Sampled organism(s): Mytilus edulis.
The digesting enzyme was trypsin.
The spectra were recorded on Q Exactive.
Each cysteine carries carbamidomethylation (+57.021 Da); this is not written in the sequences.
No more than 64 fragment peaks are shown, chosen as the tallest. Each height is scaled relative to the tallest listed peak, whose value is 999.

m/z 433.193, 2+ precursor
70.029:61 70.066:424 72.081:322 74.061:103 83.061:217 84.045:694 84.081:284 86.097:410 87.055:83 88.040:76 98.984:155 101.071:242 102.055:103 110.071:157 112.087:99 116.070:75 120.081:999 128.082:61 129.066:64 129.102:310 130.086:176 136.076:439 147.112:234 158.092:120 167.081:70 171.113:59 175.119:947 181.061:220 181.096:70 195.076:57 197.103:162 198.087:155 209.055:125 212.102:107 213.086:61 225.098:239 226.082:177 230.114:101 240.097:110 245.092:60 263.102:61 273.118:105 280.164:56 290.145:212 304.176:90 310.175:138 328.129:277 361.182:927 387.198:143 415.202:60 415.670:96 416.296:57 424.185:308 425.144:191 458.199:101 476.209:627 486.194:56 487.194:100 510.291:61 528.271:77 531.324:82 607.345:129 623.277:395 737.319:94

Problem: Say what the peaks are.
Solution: 175.119: y1 +R, 290.145: y2 +D, 361.182: y3 +A, 476.209: y4 +D, 623.277: y5 +F, 737.319: y6 +N, 158.092: y1-NH3, 273.118: y2-NH3, 458.199: y4-H2O, 225.098: b2-H2O, 226.082: b2-NH3, 487.194: b4-H2O, 101.071: a1, 424.185: prec-H2O++, 263.102: FD internal, 84.045: Q-NH3 immonium, 87.055: N immonium, 88.040: D immonium, 112.087: R-NH3 immonium, 120.081: F immonium

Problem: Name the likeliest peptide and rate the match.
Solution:
- QNFDADR: confident

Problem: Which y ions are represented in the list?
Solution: y1, y2, y3, y4, y5 and y6.

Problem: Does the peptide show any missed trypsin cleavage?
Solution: Zero.

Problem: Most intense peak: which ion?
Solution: m/z 120.081 is F immonium: the immonium ion of phenylalanine.

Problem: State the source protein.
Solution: Apolipoprotein D (MEDL_36744, A0A8S3SRF1), residues 35 to 41 (not unique: other genes encoding it, 1).